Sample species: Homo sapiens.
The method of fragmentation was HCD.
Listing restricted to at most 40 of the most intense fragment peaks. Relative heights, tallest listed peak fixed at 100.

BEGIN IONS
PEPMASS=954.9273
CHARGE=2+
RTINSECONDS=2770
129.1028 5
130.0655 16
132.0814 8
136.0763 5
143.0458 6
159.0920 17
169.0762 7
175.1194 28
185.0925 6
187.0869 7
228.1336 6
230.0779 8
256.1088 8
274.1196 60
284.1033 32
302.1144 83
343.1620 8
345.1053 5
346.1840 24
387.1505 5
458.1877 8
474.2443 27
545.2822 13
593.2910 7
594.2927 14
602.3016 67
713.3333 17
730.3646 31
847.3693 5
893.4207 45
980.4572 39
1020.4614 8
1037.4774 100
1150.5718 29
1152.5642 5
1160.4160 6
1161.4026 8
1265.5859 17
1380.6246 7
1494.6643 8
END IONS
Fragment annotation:
* 175.12 = y1
* 346.18 = y3
* 474.24 = y4
* 545.28 = y5
* 602.30 = y6
* 730.36 = y7
* 893.42 = y8
* 980.46 = y9
* 1037.48 = y10
* 1150.57 = y11
* 1265.59 = y12
* 1380.62 = y13
* 1494.66 = y14
* 302.11 = b2
* 713.33 = y7-NH3
* 1020.46 = y10-NH3
* 284.10 = b2-H2O
* 274.12 = a2
* 228.13 = int. LN
* 230.08 = int. ND
* 343.16 = int. LND
* 345.11 = int. NDD
* 458.19 = int. LNDD
* 136.08 = Imm-Y
* 159.09 = Imm-W
Rank 1: DWLNDDLGSYQGAQGNR
Certainty: almost certain
Modifications: none | Monoisotopic mass: 1907.8398 Da | Precursor mass error: +0.1 ppm | Share of listed intensity explained: 86% | Protein: ADP-ribosylation factor GTPase-activating protein 1 (ARFGAP1, Q8N6T3) | Position in protein: 166-182 | Order not shown by the fragments: D1-W2, G15-N16